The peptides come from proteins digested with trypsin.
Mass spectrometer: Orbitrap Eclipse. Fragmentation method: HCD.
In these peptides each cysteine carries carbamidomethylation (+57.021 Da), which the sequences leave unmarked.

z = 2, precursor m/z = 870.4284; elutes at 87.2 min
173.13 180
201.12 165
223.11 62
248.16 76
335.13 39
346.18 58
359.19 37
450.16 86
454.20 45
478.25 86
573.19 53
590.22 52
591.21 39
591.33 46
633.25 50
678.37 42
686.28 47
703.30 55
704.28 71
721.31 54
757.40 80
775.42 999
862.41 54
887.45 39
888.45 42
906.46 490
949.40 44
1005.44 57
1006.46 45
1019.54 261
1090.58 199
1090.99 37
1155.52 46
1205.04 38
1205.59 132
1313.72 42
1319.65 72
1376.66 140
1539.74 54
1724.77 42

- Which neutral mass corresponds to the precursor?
  1738.842 Da [(m/z − 1.00728) × 2].

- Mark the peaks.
  y2 +TK = 248.16, y4 +TE = 478.25, y5 +L = 591.33, y6 +S = 678.37, y7 +P = 775.42, y8 +M = 906.46, y9 +L = 1019.54, y10 +A = 1090.58, y11 +D = 1205.59, y12 +N = 1319.65, y13 +G = 1376.66, y14 +Y = 1539.74, b2 +IS = 201.12, b7 = 721.31, y3-18 = 359.19, y7-18 = 757.40, y8-18 = 888.45, b3-18 = 346.18, b6-17 = 633.25, b7-18 = 703.30, b7-17 = 704.28, a2 = 173.13, YGN internal = 335.13, YGND internal = 450.16

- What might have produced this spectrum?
  ISYGNDALMPSLTETK - near certain

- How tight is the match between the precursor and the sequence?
  The m/z calculates to 870.4297, so the error is -1.4 ppm.

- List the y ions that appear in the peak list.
  y2, y4, y5, y6, y7, y8, y9, y10, y11, y12, y13 and y14.

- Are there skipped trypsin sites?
  Missed sites: 0.

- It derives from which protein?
  Amyloid-beta A4 protein (App, A0A8C2MGG8), residues 586 to 601; the same sequence is also encoded elsewhere (other genes: 1).